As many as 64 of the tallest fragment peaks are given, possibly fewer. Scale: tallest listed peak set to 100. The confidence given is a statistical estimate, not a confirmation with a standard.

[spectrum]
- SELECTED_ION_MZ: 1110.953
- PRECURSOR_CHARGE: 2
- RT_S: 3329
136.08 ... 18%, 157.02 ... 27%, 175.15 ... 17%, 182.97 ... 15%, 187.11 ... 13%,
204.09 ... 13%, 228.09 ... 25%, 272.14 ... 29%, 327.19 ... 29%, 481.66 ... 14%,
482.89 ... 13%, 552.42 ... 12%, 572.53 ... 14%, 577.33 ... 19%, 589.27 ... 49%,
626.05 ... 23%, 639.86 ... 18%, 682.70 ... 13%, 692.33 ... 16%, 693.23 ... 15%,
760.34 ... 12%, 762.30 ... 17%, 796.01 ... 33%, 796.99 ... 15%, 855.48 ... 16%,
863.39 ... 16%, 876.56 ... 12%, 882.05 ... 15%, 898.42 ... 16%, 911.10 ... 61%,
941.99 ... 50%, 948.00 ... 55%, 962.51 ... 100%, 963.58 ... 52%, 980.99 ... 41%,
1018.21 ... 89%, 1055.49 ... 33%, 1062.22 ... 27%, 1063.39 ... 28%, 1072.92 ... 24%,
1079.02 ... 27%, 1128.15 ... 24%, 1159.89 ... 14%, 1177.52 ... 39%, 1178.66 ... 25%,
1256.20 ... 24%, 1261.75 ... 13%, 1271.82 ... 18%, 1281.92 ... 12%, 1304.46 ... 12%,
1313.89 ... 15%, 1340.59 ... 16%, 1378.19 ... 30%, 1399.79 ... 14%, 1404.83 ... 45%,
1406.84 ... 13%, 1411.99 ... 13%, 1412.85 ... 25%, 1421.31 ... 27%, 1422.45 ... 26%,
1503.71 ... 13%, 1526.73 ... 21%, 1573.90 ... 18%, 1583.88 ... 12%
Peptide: YNDEGGGEQDTEAYDMSALR (fairly confident, 90%)
Modified residues: none | Molecular formula: C90H133N25O39S | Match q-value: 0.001 | Precursor neutral mass: 2219.891 Da | Order not fixed by the main ion series: Y1-E8, Q9-T11, E12-A13, M16-L19
Matched peaks: 157.02 [y(1)-H2O], 175.15 [y(1)], 577.33 [y(5)], 692.33 [y(6)], 855.48 [y(7)], 1055.49 [y(9)], 1399.79 [y(12)]

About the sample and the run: Species: Mus musculus. Brain subcellular fractionation gave CHAPS-solubilised synaptic membranes; co-IP used anti-CTNND2 or IgG cross-linked to protein G magnetic beads; on-bead trypsin/LysC digestion; C18 StageTip desalting; LC-MS/MS on an Orbitrap Fusion. Sample conditions: strain: Swiss; material: brain synaptic membrane fraction; time: postnatal day 15. The proteins underwent trypsin digestion. Recorded with HCD fragmentation (instrument: Orbitrap Fusion). Expect fragment mass errors of up to 0.5 m/z.